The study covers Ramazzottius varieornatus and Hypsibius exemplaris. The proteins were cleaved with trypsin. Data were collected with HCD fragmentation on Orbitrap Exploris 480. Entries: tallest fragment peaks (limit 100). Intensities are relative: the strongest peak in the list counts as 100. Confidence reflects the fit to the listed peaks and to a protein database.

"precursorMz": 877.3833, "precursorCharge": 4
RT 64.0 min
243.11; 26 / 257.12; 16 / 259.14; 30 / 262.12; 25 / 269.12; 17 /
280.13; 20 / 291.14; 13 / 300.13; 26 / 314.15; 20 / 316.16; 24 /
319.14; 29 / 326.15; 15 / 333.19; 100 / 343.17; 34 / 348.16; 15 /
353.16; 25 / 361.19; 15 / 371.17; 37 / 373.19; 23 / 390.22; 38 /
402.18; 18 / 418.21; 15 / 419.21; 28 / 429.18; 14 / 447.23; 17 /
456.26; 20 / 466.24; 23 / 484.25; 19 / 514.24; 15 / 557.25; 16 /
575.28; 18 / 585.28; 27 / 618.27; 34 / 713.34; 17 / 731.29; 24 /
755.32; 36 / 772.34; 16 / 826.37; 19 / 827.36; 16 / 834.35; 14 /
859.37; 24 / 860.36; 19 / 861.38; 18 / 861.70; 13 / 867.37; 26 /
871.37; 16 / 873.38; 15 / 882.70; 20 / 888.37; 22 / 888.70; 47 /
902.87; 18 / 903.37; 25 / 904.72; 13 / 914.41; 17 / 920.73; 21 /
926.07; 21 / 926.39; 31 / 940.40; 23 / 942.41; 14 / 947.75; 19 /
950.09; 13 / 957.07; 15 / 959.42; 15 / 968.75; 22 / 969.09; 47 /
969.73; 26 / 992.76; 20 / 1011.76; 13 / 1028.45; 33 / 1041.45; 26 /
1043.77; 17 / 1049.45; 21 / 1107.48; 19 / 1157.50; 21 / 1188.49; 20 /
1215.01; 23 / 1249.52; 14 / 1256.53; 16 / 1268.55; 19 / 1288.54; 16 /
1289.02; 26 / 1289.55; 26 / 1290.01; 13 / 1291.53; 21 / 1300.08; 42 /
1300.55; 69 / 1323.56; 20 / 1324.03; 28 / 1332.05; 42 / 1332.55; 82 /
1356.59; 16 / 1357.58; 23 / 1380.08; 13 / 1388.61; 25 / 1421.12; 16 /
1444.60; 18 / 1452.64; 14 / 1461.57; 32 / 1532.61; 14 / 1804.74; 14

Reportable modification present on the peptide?
Yes, this peptide carries oxidation on M13 and oxidation on M27.

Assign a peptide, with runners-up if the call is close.
GVGFGGGAGALSM(ox)DTGTHLGNTAGSEM(ox)TNAHHSNNF
Estimated confidence: almost certain

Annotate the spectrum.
{"y2": 280.13, "y5": 618.27, "y6": 755.32, "y7": 826.37, "y8": 940.40, "y9": 1041.45, "y10": 1188.49, "y13": 1461.57, "y13++": 731.29, "y14": 1532.61, "y17": 1804.74, "y17++": 902.87, "y18++": 959.42, "y22++": 1157.50, "y23++": 1215.01, "y24++": 1288.54, "y24+++": 859.37, "y25++": 1332.05, "y25+++": 888.37, "y26++": 1388.61, "y26+++": 926.07, "y28+++": 968.75, "y32+++": 1049.45, "b4": 361.19, "b5": 418.21, "b17": 1452.64, "y2-H2O": 262.12, "y24-CH4SO++": 1256.53, "y25-NH3++": 1323.56, "y26-CH4SO++": 1356.59, "y26-NH3++": 1380.08, "b4-H2O": 343.17, "b7-H2O": 514.24, "b8-H2O": 585.28, "b10-H2O": 713.34, "b29-NH3++": 1332.55, "a4": 333.19, "int GGGA": 243.11, "int GAGA": 257.12, "int GFGG": 319.14, "y25+++ isotope": 888.70}

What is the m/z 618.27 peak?
What appears at m/z 618.27 is y5, namely the last 5 residues (HSNNF), charge 1+.

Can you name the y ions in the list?
y2, y5, y6, y7, y8, y9, y10, y13, y14, y17, y18, y22, y23, y24, y25, y26, y28 and y32.

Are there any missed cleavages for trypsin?
Zero missed sites.

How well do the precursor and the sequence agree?
Calc. m/z 877.3826, error +0.8 ppm.